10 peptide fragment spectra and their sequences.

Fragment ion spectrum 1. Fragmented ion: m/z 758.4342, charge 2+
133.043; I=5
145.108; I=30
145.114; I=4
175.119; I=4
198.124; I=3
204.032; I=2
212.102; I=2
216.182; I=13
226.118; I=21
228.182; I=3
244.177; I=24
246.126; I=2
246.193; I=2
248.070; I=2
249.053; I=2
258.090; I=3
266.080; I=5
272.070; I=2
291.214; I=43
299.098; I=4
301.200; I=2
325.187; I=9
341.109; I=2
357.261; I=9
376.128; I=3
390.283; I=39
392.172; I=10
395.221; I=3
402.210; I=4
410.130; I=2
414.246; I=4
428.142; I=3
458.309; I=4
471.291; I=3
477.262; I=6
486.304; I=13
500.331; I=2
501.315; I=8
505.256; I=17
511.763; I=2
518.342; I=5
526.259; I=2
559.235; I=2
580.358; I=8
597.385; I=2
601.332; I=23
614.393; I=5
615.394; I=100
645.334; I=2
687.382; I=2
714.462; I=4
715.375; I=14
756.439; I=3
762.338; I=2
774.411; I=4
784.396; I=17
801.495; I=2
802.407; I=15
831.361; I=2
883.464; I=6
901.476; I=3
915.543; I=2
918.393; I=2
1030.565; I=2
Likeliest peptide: (+144.10)-VLEDNSVPQVK(+144.10) (99%)
Precursor neutral mass: 1514.854 Da
Fragment annotation: 291.214 (y1), 390.283 (y2), 518.342 (y3), 615.394 (y4), 714.462 (y5), 801.495 (y6), 915.543 (y7), 1030.565 (y8), 244.177 (b1), 357.261 (b2), 486.304 (b3), 601.332 (b4), 715.375 (b5), 802.407 (b6), 901.476 (b7), 500.331 (y3-H2O), 501.315 (y3-NH3), 597.385 (y4-H2O), 784.396 (b6-H2O), 883.464 (b7-H2O), 216.182 (a1), 458.309 (a3), 687.382 (a5), 774.411 (a6), 198.124 (internal PQ-CO), 226.118 (internal PQ), 325.187 (internal VPQ), 145.108 (whole tag)

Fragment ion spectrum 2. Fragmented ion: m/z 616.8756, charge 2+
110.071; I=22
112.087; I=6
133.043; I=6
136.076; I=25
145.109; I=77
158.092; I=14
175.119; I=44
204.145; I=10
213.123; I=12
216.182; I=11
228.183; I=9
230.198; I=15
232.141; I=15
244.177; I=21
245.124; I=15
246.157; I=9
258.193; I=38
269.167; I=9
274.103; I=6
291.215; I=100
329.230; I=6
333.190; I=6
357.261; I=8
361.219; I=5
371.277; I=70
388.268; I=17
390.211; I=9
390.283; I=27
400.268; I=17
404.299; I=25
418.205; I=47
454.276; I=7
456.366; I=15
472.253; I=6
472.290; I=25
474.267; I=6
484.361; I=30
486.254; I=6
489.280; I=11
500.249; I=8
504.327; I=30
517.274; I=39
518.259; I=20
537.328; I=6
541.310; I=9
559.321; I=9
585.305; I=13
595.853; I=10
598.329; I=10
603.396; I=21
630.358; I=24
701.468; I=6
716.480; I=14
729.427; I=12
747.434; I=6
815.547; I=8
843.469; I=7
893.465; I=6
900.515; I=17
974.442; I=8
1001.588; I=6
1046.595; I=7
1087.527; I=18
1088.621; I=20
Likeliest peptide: (+144.10)-SGEVLVNVK(+144.10) (99%)
Precursor neutral mass: 1231.737 Da
Fragment annotation: 291.215 (y1), 390.283 (y2), 504.327 (y3), 603.396 (y4), 716.480 (y5), 815.547 (y6), 232.141 (b1), 418.205 (b3), 517.274 (b4), 630.358 (b5), 729.427 (b6), 843.469 (b7), 204.145 (a1), 390.211 (a3), 489.280 (a4), 145.109 (whole tag)

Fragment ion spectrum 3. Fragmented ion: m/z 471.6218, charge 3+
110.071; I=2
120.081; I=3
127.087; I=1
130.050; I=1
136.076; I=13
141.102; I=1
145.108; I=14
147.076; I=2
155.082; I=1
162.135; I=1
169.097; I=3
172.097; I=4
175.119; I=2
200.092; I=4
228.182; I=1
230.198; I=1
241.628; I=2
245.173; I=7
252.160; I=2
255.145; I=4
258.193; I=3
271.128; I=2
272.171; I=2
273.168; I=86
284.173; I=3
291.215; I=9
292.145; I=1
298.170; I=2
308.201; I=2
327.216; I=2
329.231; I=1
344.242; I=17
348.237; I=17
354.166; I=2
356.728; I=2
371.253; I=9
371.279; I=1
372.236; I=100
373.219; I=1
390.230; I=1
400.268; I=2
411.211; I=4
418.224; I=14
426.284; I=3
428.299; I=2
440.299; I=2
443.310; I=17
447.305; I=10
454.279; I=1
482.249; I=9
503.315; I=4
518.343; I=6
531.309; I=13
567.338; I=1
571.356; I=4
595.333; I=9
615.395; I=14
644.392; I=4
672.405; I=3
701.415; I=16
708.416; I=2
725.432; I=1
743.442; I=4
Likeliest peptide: (+144.10)-IC(+57.02)ILGPPAVGK(+144.10) (99%)
Precursor neutral mass: 1411.844 Da
Fragment annotation: 291.215 (y1), 348.237 (y2), 447.305 (y3), 518.343 (y4), 615.395 (y5), 308.201 (y5^2+), 356.728 (y6^2+), 258.193 (b1), 418.224 (b2), 531.309 (b3), 644.392 (b4), 701.415 (b5), 230.198 (a1), 390.230 (a2), 503.315 (a3), 145.108 (whole tag)

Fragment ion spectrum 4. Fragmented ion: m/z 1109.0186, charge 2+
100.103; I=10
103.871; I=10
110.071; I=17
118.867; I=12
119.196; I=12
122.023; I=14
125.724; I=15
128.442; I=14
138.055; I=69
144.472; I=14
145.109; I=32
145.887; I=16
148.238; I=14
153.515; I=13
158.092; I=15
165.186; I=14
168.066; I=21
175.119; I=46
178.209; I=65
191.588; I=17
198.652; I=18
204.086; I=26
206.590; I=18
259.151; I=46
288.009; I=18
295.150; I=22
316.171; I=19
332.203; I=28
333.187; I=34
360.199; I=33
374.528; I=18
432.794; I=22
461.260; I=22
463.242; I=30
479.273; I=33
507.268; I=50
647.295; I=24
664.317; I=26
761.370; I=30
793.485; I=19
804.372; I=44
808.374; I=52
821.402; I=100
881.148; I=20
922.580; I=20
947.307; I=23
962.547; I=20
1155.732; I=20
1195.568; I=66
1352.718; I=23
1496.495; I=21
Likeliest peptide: (+144.10)-NTFWDVDGSMVPPEWHR (90%)
Precursor neutral mass: 2216.023 Da
Fragment annotation: 175.119 (y1), 821.402 (y6), 1195.568 (y10), 259.151 (b1), 360.199 (b2), 507.268 (b3), 808.374 (b5), 158.092 (y1-NH3), 295.150 (y2-NH3), 804.372 (y6-NH3), 332.203 (a2), 479.273 (a3), 647.295 (internal PPEWH), 110.071 (imm H), 145.109 (whole tag)

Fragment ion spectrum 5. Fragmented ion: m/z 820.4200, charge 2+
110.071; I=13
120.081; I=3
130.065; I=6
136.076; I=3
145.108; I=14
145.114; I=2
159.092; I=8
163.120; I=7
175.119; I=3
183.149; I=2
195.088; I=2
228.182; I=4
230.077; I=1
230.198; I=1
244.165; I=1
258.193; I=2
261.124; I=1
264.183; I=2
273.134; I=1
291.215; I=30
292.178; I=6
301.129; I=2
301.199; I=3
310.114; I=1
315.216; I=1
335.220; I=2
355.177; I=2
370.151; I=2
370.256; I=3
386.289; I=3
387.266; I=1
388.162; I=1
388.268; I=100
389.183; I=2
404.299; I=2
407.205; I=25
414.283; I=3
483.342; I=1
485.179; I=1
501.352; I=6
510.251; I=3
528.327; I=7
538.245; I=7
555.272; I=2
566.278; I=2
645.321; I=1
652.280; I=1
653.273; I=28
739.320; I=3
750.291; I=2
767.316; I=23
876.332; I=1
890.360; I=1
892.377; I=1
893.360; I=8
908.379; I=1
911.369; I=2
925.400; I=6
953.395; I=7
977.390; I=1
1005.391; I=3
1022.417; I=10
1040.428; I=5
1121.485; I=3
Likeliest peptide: (+144.10)-FDMDNWSVIPK(+144.10) (99%)
Precursor neutral mass: 1638.825 Da
Fragment annotation: 291.215 (y1), 388.268 (y2), 501.352 (y3), 292.178 (b1), 407.205 (b2), 538.245 (b3), 653.273 (b4), 767.316 (b5), 953.395 (b6), 1040.428 (b7), 370.256 (y2-H2O), 483.342 (y3-H2O), 750.291 (b5-NH3), 1022.417 (b7-H2O), 1121.485 (b8-H2O), 264.183 (a1), 510.251 (a3), 739.320 (a5), 925.400 (a6), 230.077 (internal DN), 273.134 (internal NW-CO), 301.129 (internal NW), 370.151 (internal NWS-H2O), 388.162 (internal NWS), 120.081 (imm F), 159.092 (imm W), 145.108 (whole tag)

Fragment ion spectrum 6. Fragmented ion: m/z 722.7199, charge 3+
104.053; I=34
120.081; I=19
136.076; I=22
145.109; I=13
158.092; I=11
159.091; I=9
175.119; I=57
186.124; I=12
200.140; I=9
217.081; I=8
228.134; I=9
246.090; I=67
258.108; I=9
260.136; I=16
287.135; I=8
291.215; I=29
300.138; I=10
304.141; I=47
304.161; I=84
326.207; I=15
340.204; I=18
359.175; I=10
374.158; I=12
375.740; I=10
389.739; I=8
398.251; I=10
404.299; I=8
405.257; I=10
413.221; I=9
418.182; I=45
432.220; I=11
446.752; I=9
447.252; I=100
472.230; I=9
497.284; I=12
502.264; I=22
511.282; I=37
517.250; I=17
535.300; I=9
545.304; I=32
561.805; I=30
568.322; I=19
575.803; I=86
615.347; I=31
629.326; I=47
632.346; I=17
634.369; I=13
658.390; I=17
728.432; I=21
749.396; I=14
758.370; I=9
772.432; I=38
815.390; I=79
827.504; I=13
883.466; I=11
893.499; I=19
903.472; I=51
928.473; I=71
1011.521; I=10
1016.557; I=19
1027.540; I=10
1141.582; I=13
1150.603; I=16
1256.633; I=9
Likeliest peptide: (+144.10)-DFK(+144.10)VDQEIMNIIQER (99%)
Precursor neutral mass: 2165.138 Da
Fragment annotation: 175.119 (y1), 304.161 (y2), 432.220 (y3), 545.304 (y4), 658.390 (y5), 772.432 (y6), 903.472 (y7), 1016.557 (y8), 260.136 (b1), 340.204 (b3^2+), 389.739 (b4^2+), 893.499 (b5), 447.252 (b5^2+), 511.282 (b6^2+), 1150.603 (b7), 575.803 (b7^2+), 632.346 (b8^2+), 158.092 (y1-NH3), 287.135 (y2-NH3), 1256.633 (y10-NH3), 200.140 (internal NI-CO), 228.134 (internal NI), 246.090 (internal MN), 258.108 (internal QE), 359.175 (internal IMN), 634.369 (internal FK(+144.10)VD), 104.053 (imm M), 120.081 (imm F), 145.109 (whole tag)

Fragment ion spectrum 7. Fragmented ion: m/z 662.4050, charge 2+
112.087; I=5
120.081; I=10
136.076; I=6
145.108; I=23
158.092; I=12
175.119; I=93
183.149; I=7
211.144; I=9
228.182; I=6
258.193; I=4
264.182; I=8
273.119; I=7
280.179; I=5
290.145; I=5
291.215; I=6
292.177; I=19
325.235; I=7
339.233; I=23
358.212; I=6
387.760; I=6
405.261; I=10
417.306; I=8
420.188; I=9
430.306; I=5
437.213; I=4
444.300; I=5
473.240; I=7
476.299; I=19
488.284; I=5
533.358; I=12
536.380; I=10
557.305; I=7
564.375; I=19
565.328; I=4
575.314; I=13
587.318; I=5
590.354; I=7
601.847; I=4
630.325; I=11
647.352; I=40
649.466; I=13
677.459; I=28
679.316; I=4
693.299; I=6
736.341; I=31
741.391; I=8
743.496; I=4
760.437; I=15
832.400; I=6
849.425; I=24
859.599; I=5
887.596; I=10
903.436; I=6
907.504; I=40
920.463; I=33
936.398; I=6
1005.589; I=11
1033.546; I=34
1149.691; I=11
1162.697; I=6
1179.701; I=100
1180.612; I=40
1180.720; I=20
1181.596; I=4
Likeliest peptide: (+144.10)-K(+144.10)FLPLFDR (99%)
Precursor neutral mass: 1322.795 Da
Fragment annotation: 175.119 (y1), 290.145 (y2), 437.213 (y3), 647.352 (y5), 760.437 (y6), 907.504 (y7), 417.306 (b1), 564.375 (b2), 677.459 (b3), 387.760 (b4^2+), 887.596 (b5), 444.300 (b5^2+), 1149.691 (b7), 158.092 (y1-NH3), 273.119 (y2-NH3), 420.188 (y3-NH3), 630.325 (y5-NH3), 536.380 (a2), 649.466 (a3), 859.599 (a5), 358.212 (internal FLP), 473.240 (internal PLFD), 112.087 (imm R-NH3), 120.081 (imm F), 145.108 (whole tag)

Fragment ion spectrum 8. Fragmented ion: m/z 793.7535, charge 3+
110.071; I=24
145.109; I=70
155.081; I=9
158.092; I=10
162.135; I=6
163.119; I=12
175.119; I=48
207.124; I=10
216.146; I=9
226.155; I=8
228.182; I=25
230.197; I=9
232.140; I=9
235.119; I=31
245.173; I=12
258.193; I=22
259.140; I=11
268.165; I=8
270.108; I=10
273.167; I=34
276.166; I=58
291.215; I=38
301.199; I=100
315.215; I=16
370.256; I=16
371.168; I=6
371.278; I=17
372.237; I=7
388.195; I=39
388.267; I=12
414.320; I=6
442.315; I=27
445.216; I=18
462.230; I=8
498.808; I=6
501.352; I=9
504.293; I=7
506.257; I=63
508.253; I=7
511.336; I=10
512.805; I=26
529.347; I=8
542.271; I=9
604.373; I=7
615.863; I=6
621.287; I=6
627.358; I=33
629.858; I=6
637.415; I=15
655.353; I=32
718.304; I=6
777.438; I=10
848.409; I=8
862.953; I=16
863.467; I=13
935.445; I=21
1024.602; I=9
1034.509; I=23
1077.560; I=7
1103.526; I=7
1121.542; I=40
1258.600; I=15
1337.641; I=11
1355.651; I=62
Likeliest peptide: (+144.10)-QDGPLPK(+144.10)PHSVSLNDTETR (99%)
Precursor neutral mass: 2378.239 Da
Fragment annotation: 175.119 (y1), 276.166 (y2), 506.257 (y4), 621.287 (y5), 848.409 (y7), 935.445 (y8), 1034.509 (y9), 1121.542 (y10), 1258.600 (y11), 1355.651 (y12), 862.953 (y14^2+), 273.167 (b1), 388.195 (b2), 445.216 (b3), 542.271 (b4), 655.353 (b5), 1024.602 (b7), 512.805 (b7^2+), 629.858 (b9^2+), 158.092 (y1-NH3), 259.140 (y2-NH3), 718.304 (y6-NH3), 1103.526 (y10-H2O), 1337.641 (y12-H2O), 371.168 (b2-NH3), 504.293 (b7-NH3^2+), 245.173 (a1), 627.358 (a5), 155.081 (internal GP), 207.124 (internal PH-CO), 235.119 (internal PH), 268.165 (internal GPL), 270.108 (internal DGP), 370.256 (internal PK(+144.10)), 508.253 (internal PHSVS), 110.071 (imm H), 145.109 (whole tag)

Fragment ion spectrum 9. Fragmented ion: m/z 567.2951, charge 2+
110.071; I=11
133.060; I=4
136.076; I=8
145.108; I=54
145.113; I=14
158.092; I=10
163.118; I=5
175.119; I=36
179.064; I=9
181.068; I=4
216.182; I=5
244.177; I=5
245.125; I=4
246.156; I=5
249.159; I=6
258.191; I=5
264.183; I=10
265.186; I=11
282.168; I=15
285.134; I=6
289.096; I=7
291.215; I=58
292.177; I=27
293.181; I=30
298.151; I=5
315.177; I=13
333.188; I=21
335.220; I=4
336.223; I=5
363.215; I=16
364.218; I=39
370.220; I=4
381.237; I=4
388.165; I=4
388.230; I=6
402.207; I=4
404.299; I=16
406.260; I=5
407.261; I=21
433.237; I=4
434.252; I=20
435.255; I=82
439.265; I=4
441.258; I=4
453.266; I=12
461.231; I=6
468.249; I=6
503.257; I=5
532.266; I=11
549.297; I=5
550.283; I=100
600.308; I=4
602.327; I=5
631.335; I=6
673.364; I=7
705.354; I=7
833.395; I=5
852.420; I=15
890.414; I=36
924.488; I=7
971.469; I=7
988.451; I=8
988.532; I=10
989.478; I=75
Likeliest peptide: (+144.10)-HFSVADASR (90%)
Precursor neutral mass: 1132.576 Da
Fragment annotation: 175.119 (y1), 333.188 (y3), 705.354 (y7), 852.420 (y8), 282.168 (b1), 158.092 (y1-NH3), 245.125 (y2-NH3), 315.177 (y3-H2O), 600.308 (y6-H2O), 110.071 (imm H), 145.108 (whole tag)

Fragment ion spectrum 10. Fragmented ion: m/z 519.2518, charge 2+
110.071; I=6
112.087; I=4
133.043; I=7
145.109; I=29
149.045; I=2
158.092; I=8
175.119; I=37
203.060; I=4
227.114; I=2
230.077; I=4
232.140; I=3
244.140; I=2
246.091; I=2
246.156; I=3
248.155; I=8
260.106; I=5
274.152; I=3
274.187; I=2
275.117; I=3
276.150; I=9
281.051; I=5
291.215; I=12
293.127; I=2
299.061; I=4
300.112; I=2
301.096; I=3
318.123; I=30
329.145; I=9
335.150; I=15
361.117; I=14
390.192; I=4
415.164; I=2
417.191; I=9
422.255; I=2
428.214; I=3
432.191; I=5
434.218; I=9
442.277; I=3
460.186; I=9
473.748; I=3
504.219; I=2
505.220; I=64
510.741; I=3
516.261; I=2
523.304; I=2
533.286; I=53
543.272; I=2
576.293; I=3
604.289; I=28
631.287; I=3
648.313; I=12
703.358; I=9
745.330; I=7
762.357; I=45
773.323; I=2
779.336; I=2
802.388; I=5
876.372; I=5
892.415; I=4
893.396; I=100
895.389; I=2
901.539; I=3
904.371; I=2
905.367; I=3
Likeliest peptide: (+144.10)-MNDVVC(+57.02)R (99%)
Precursor neutral mass: 1036.489 Da
Fragment annotation: 175.119 (y1), 335.150 (y2), 434.218 (y3), 533.286 (y4), 648.313 (y5), 762.357 (y6), 276.150 (b1), 390.192 (b2), 505.220 (b3), 604.289 (b4), 703.358 (b5), 158.092 (y1-NH3), 318.123 (y2-NH3), 417.191 (y3-NH3), 516.261 (y4-NH3), 631.287 (y5-NH3), 745.330 (y6-NH3), 248.155 (a1), 576.293 (a4), 510.741 (parent-NH3^2+), 230.077 (internal ND), 260.106 (internal VC(+57.02)), 329.145 (internal NDV), 428.214 (internal NDVV), 112.087 (imm R-NH3), 133.043 (imm C(cam)), 145.109 (whole tag)

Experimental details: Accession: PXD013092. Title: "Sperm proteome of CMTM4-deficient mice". Sample: Mus musculus. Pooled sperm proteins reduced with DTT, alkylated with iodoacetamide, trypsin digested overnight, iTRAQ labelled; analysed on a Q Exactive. Sample conditions: material: sperm; itraq mix: Cmtm4 knockout and wild type. Digestion protease: trypsin. MS/MS acquired on Q Exactive.